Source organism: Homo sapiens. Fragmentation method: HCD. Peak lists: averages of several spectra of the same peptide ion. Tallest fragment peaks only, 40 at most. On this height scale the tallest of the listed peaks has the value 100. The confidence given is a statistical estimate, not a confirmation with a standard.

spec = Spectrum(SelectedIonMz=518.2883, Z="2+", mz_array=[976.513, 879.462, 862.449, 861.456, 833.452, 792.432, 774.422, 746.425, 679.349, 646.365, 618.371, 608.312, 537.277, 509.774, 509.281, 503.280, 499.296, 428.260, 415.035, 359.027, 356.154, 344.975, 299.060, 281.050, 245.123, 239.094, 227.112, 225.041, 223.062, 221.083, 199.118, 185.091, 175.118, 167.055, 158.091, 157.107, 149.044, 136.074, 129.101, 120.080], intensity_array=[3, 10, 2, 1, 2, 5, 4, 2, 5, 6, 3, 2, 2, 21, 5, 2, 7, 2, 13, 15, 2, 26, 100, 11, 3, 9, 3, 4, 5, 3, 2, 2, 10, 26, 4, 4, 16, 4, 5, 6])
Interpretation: RSIAAFQSR, probability 99%
From protein: Hydroperoxide isomerase ALOXE3 (ALOXE3, Q9BYJ1)
Protein's organism: Homo sapiens
Annotated peaks: {"imm F": 120.080, "y1-H2O": 157.107, "y1-NH3": 158.091, "y1": 175.118, "b2-NH3": 227.112, "y2-NH3": 245.123, "b4": 428.260, "b5": 499.296, "prec-H2O++": 509.281, "prec-NH3++": 509.774, "y4": 537.277, "y5": 608.312, "a6": 618.371, "b6": 646.365, "y6": 679.349, "a7": 746.425, "b7": 774.422, "y7": 792.432, "a8": 833.452, "b8": 861.456, "y8": 879.462}